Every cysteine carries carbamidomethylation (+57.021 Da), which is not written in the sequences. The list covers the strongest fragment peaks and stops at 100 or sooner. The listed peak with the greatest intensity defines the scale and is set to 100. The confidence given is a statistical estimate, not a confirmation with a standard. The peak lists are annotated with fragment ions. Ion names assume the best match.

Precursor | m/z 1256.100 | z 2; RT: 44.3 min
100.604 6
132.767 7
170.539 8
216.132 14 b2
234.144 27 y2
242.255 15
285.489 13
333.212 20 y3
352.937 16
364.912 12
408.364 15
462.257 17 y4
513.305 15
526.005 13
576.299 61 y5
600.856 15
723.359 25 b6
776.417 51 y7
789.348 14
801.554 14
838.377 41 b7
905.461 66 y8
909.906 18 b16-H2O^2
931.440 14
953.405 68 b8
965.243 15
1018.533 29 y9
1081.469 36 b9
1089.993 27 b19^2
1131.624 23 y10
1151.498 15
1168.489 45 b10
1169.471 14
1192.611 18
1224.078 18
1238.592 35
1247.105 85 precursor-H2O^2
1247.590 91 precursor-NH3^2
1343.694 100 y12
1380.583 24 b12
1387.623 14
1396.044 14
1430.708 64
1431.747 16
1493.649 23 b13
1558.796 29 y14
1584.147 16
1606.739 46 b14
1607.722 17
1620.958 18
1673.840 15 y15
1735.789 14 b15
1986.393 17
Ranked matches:
#1 SKSFCLDDQSPDLIETVNEVSK (prob. 99%)
Mods: only the fixed ones
Elemental formula: C106H171N27O41S
Explained intensity: 68%
Bonds covered: 14 of 21

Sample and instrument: Sample conditions: run type: standard. The fragments were produced by HCD. No biological sample was used; the peptides were synthesised.